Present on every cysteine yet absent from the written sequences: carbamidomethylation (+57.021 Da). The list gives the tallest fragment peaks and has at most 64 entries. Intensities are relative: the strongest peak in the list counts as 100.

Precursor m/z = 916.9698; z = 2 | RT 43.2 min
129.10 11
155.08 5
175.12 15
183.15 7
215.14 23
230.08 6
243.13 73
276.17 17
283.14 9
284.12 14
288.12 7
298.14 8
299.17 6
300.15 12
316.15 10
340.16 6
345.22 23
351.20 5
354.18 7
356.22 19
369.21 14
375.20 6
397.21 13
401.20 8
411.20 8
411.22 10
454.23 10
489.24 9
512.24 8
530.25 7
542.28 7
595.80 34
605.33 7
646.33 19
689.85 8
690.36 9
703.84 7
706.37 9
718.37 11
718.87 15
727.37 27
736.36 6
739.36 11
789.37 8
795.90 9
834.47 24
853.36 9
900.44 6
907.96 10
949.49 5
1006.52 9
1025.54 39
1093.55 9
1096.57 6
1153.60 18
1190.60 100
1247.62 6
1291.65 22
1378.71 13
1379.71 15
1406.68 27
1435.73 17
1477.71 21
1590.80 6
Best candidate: LEIADTPSGDKTSLETR
Match confidence: 0.99
Other possibilities: none close
PTMs: none; Chemical formula: C76H129N21O31; Taxon: Homo sapiens; Observed mass: 1831.925 Da; Stretches of unproven order: L1-E2, S13-E15
Ion assignments: 175.12 (y1), 215.14 (a2), 243.13 (b2), 276.17 (y2), 288.12 (internal-ADT), 300.15 (internal-IAD), 356.22 (b3), 401.20 (internal-IADT), 542.28 (b5), 595.80 (y11++), 605.33 (y5), 646.33 (y12++), 703.84 (y13++), 706.37 (y6), 739.36 (y14++), 795.90 (y15++), 834.47 (y7), 907.96 (p-H2O++), 949.49 (y8), 1006.52 (y9), 1093.55 (y10), 1190.60 (y11), 1291.65 (y12), 1406.68 (y13), 1477.71 (y14), 1590.80 (y15)

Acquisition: The analysed material came from Homo sapiens. Sample details: clinical group: histologically normal; time: fetal; material: gut; extract: basic reversed-phase peptide fractionation; method: basic reversed-phase fractionation, LTQ Orbitrap Elite; fraction: 17. Precursors were fragmented using HCD.